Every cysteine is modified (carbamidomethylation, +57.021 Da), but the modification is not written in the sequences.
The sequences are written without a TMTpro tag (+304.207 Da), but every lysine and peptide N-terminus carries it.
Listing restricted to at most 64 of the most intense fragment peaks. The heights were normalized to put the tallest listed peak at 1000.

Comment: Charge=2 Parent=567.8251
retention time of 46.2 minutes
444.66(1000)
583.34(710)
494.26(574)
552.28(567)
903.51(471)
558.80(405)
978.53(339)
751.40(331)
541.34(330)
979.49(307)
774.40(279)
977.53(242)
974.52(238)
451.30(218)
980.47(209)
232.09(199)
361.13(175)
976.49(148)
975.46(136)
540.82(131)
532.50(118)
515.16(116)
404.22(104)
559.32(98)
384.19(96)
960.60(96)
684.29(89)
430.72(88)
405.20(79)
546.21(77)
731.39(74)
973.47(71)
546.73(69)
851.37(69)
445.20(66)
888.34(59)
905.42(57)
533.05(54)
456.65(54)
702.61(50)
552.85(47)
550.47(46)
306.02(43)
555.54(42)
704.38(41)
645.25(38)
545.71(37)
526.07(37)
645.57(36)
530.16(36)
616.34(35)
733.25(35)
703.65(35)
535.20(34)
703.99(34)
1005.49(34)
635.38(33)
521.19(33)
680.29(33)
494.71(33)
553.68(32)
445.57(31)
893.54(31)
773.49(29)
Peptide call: VQLEEGR (0.99)
PTMs: only the fixed ones; Elemental formula: C42[13C]7H84N12[15N]2O16; Monoisotopic mass: 1133.6365 Da; Matched intensity: 21%; Cleavages seen: 5 of 6; Measured neutral mass: 1133.636 Da
Assignments:
| m/z | ion |
|---|---|
| 232.09 | y2 |
| 361.13 | y3 |
| 731.39 | y6 |
| 404.22 | b1 |
| 645.25 | b3 |
| 774.40 | b4 |
| 903.51 | b5 |
| 960.60 | b6 |
| 515.16 | b2-NH3 |
| 558.80 | precursor-H2O 2+ |

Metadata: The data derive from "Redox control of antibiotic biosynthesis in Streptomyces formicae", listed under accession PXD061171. Source species: Streptomyces formicae. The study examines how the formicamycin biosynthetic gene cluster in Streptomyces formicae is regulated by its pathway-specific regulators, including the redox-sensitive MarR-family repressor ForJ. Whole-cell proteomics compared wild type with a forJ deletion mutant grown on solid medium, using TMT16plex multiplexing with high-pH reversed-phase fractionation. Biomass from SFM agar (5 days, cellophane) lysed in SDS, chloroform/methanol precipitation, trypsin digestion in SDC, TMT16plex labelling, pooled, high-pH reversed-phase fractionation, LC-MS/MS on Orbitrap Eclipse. Sample conditions: material: whole-cell biomass; medium: SFM agar; time: 5 days growth. Proteins were digested with trypsin. Spectra from Orbitrap Eclipse, fragmentation method CID. Fragment tolerance: 0.5 m/z.